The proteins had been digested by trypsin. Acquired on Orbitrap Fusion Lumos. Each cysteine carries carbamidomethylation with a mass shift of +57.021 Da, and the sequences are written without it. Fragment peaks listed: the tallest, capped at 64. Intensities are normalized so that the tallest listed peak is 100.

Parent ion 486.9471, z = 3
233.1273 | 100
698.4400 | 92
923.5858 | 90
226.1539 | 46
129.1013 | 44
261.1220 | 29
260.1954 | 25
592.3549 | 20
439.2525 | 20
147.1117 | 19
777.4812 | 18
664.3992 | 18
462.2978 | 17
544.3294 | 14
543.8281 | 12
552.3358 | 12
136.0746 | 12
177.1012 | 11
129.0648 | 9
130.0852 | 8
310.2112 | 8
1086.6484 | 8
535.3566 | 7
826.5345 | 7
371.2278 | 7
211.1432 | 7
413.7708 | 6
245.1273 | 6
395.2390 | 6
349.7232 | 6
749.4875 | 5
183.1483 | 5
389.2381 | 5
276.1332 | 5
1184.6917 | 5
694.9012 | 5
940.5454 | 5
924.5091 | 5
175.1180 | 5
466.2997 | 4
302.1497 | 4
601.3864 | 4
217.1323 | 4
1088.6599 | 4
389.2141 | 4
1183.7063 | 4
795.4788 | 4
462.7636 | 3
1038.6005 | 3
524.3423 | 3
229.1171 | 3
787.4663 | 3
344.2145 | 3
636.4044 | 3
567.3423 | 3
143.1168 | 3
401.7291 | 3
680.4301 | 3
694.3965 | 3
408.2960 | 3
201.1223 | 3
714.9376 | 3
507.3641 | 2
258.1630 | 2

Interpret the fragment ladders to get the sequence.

Since the precursor at m/z 486.9471 has charge 3+, its neutral mass is 1457.819 Da.

y series, C-terminal end first, starting from the mass of water plus a proton (19.018):
y1 147.1117: +128.0939 = K
y2 260.1954: +113.0837 = L/I
y3 389.2381: +129.0427 = E
y5 601.3864: +212.1483 = a gap that could be L/I + V
y6 698.4400: +97.0536 = P
y7 826.5345: +128.0945 = K
y8 923.5858: +97.0513 = P
y9 1086.6484: +163.0626 = Y
y10 1183.7063: +97.0579 = P
From: last y ion; to: whole peptide (MH+); difference: 275.12 = a gap that could be F + Q, or K + M(+15.99)

For the b series, read from the N-terminus and start from a proton (1.007):
b? 129.0648: +128.0575 = a gap that could be Q, or A + G
b? 276.1332: +147.0684 = F

These steps get as far as <gap 128.0575>FPYPKP<gap 212.1483>ELK, leaving the gaps open. L stands for leucine or isoleucine, which have the same mass.

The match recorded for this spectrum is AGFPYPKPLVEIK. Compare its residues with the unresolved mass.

128.0575 = AG (calculated 128.059)
212.1483 = LV (calculated 212.152)
Calculated mass 1457.828 Da; observed 1457.819 Da.

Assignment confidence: 0.99
Fragment ions: 233.1273 = int. PY-28 | 698.4400 = y6 | 923.5858 = y8 | 226.1539 = int. PK | 129.1013 = y1-18 | 261.1220 = int. PY | 260.1954 = y2 | 592.3549 = y10^2 | 439.2525 = int. PLVE | 147.1117 = y1 | 664.3992 = int. PKPLVE | 462.2978 = y8^2 | 544.3294 = y9^2+i | 543.8281 = y9^2 | 552.3358 = int. PLVEI | 136.0746 = imm(Y) | 129.0648 = b2 | 130.0852 = y1-17 | 310.2112 = int. PLV | 1086.6484 = y9 | 535.3566 = int. PKPLV | 826.5345 = y7 | 371.2278 = y3-18 | 211.1432 = int. PL | 413.7708 = y7^2 | 245.1273 = int. FP | 395.2390 = y10^3 | 349.7232 = y6^2 | 183.1483 = int. PL-28 | 389.2381 = y3 | 276.1332 = b3 | 302.1497 = int. GFP | 601.3864 = y5 | 217.1323 = int. FP-28 | 389.2141 = int. YPK | 1183.7063 = y10 | 229.1171 = int. VE | 680.4301 = y6-18 | 694.3965 = y12^2 | 201.1223 = int. VE-28